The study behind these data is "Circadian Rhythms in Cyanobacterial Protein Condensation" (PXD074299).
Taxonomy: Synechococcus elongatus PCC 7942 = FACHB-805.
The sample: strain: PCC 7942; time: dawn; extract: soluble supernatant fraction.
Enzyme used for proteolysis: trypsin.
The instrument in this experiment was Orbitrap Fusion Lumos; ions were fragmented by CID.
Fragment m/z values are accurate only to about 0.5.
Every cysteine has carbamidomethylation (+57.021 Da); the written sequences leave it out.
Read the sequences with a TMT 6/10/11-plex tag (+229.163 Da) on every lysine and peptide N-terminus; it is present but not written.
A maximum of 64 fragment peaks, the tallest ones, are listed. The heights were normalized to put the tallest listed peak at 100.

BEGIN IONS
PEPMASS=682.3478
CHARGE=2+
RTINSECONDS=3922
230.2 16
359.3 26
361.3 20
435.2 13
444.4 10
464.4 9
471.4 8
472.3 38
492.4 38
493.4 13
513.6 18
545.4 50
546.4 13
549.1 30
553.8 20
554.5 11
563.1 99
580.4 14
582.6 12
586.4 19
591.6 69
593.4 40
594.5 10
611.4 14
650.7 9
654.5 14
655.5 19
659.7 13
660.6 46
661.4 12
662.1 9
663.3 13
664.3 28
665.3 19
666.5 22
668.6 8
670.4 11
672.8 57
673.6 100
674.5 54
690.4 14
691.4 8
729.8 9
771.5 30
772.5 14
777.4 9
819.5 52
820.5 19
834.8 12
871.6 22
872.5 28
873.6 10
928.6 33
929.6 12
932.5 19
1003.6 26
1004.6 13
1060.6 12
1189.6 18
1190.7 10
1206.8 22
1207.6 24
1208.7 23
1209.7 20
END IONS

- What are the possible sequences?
  MMTPELQER (confidence 99%)

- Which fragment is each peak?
  545.4 y4
771.5 y6
872.5 y7
1003.6 y8
361.3 b1
492.4 b2
593.4 b3
690.4 b4
819.5 b5
932.5 b6
1060.6 b7
1189.6 b8
464.4 a2
673.6 precursor-H2O²⁺
493.4 b2 M+1
546.4 y4 M+1
594.5 b3 M+1
691.4 b4 M+1
772.5 y6 M+1
820.5 b5 M+1
873.6 y7 M+1
1004.6 y8 M+1
1190.7 b8 M+1

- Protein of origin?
  Glutaredoxin (Synpcc7942_1145, Q31P44), residues 1 to 9.